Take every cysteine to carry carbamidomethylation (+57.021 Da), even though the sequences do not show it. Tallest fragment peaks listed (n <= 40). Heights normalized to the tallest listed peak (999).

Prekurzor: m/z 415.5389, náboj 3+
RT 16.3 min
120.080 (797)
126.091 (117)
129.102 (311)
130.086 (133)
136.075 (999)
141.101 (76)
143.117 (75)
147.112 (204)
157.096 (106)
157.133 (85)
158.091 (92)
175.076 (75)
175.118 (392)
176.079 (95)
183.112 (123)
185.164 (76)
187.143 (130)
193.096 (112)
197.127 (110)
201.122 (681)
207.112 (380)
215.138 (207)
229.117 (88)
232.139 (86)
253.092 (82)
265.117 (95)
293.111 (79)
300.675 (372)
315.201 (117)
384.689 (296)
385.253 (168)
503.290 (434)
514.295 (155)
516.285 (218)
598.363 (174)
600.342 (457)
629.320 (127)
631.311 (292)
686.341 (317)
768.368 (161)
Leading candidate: AYEIHDNGIGR
Reliability: 0.99
Other candidates: none
Modifications: none
Formula: C53H81N17O18
Monoisotopic mass: 1243.5945 Da
Mass error: +0.3 ppm
Matched intensity: 32%
Bond coverage: 5 of 10
Observed mass: 1243.595 Da
What each peak is:
- 136.08: imm Y
- 175.12: y1
- 207.11: a2
- 384.69: y7++
- 631.31: y6
- 516.29: y5
- 768.37: y7
- 158.09: y1-NH3
- 232.14: y2

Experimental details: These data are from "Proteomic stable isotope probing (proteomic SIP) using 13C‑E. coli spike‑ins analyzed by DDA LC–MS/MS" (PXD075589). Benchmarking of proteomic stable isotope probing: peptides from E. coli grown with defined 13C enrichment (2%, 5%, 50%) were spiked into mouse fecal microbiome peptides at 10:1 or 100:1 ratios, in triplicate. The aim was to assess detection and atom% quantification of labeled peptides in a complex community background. Fecal and culture pellets lysed in SDS/DTT with sonication, TCA/acetone precipitation, urea resolubilisation, iodoacetamide alkylation, FASP trypsin digestion, desalting; spike-in mixes analysed by nanoLC-MS/MS (XSelect CSH C18) on Orbitrap Fusion in DDA mode. Conditions of this sample: organism: mouse gut microbiome with Escherichia coli spike-in; material: feces peptides spiked with E. coli peptides; treatment: 13C-labeled E. coli peptide spike-in; dose: 50 atom% 13C. Digestion was done with trypsin. Fragmentation by HCD; spectra measured on Orbitrap Fusion.